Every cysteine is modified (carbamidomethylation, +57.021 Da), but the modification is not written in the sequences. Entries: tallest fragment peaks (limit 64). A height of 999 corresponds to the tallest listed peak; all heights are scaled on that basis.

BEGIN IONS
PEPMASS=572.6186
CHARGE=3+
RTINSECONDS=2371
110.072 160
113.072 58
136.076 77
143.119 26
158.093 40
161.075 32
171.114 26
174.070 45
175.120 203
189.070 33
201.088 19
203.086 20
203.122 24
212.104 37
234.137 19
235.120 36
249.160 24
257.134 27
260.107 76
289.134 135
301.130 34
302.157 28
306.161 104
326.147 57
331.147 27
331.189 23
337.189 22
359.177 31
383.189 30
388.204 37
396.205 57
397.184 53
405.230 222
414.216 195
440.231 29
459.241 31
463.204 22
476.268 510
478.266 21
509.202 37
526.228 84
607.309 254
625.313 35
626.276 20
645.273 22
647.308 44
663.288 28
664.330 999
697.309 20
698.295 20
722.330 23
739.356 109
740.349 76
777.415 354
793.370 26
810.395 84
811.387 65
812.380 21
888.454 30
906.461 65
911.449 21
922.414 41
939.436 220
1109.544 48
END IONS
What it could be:
#1 LYHPNNAQ(deam)LGMAVMR: near certain, 98%
Mods: deamidation on Q8
Chemical formula: C74H118N22O21S2
Monoisotopic mass: 1714.8283 Da
Mass error: +3.3 ppm
Backbone bonds with an ion: 11 of 14
Protein: Histone-lysine N-methyltransferase SMYD1 (SMYD1, Q8NB12)
Position in protein: 384-398
Taxon: Homo sapiens
Neutral mass: 1714.834 Da
Fragment matches: imm(H) = 110.072, imm(Y) = 136.076, internal LG-CO = 143.119, y1-NH3 = 158.093, internal GM-CO = 161.075, internal LG = 171.114, y1 = 175.120, internal GM = 189.070, internal AQ(deam) = 201.088, internal MA = 203.086, internal PN = 212.104, internal HP = 235.120, a2 = 249.160, internal GMA = 260.107, y2-NH3 = 289.134, internal YH = 301.130, internal LGM = 302.157, y2 = 306.161, internal PNN = 326.147, internal GMAV = 359.177, y3-NH3 = 388.204, b3-H2O = 396.205, b7-NH3^2 = 397.184, y3 = 405.230, b3 = 414.216, y4-NH3 = 459.241, internal HPNN = 463.204, y4 = 476.268, internal PNNAQ(deam) = 526.228, y5 = 607.309, b5 = 625.313, y6-NH3 = 647.308, y6 = 664.330, b6-NH3 = 722.330, b6 = 739.356, y7 = 777.415, b7-NH3 = 793.370, b7 = 810.395, y8 = 906.461, b8-NH3 = 922.414, b8 = 939.436, b10 = 1109.544

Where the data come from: Source species: Homo sapiens. Protein cleavage by trypsin. Peptide fragmentation: HCD.